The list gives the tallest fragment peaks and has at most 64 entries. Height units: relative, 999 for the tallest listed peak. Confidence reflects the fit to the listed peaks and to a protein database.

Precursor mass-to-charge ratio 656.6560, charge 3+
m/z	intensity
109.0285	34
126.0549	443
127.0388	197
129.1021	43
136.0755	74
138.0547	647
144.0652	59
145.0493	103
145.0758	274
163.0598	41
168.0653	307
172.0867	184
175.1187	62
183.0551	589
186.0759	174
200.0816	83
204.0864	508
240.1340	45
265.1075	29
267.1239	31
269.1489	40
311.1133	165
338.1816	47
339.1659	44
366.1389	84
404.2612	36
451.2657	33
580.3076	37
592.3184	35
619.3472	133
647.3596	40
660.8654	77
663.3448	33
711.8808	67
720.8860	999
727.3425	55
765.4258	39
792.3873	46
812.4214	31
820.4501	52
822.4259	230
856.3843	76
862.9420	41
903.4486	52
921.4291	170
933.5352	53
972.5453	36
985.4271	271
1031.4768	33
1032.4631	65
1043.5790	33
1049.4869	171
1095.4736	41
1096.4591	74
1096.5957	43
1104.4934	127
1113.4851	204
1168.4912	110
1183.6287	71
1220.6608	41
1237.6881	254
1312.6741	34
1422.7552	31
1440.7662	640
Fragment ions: no ion series assigned
Likeliest peptide: no confident match

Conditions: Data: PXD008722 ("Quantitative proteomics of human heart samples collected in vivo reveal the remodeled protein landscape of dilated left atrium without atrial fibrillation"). The analysed material came from Homo sapiens. The proteins had been digested by trypsin. Peptides were fragmented with HCD and the spectra were recorded on Q Exactive.